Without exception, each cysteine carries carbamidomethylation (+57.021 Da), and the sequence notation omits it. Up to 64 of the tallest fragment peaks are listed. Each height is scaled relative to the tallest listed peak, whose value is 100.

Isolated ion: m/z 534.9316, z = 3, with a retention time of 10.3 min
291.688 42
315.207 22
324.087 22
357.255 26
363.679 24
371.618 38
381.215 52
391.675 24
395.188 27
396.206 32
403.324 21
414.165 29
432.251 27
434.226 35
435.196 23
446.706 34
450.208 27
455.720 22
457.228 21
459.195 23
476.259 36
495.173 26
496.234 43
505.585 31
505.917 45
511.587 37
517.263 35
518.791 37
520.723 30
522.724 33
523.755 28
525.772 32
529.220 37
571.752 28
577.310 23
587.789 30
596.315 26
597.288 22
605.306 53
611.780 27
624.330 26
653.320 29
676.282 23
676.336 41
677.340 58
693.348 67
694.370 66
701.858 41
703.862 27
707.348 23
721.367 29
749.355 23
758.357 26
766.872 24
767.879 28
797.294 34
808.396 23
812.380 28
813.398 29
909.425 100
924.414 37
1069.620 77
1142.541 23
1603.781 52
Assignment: AEVEKHPSQTDFSK
Confidence: 99%
Elemental formula: C69H107N19O25
Calculated monoisotopic mass: 1601.7686 Da
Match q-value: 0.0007
Annotation: 381.22: y3, 396.21: b7++, 446.71: y8-NH3++, 450.21: internal HPSQ, 496.23: y4, 523.76: y9++, 587.79: y10++, 597.29: y5, 611.78: b11++, 676.34: b6-H2O, 693.35: y12-NH3++, 701.86: y12++, 707.35: y6-H2O, 812.38: y7, 909.43: y8

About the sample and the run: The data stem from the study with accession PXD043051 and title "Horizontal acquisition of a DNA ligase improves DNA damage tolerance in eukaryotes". The sample was taken from Adineta vaga. Conditions of this sample: material: whole animal soluble protein extract. The protease used was trypsin. Instrument: timsTOF Pro.